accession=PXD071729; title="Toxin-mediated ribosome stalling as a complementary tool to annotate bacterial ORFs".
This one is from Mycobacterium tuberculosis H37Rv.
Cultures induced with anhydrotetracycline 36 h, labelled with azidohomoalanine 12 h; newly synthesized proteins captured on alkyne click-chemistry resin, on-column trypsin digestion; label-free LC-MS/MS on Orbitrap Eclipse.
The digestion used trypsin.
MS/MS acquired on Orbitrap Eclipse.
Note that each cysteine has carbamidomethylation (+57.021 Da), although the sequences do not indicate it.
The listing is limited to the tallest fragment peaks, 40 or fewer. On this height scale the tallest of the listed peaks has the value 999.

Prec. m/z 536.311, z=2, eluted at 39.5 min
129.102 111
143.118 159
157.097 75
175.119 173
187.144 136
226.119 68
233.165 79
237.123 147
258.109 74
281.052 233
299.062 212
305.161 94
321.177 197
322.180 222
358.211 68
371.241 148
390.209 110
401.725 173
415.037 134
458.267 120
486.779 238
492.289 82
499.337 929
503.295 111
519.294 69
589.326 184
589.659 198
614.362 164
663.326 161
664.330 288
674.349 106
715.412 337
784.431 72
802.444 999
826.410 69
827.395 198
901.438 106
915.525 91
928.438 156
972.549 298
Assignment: VGISTDPVRK
Certainty: 99%
Next best: -
Mods: none | Cleavages seen: 6 of 9 | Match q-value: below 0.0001 | Observed mass: 1070.607 Da | Residues the ladder does not order: P7-K10
Identified fragments: 499.337 is y(4); 614.362 is y(5); 715.412 is y(6); 358.211 is y(6)(2+); 802.444 is y(7); 401.725 is y(7)(2+); 915.525 is y(8); 972.549 is y(9); 486.779 is y(9)(2+); 157.097 is b(2); 458.267 is b(5); 784.431 is y(7)-18; 129.102 is a(2)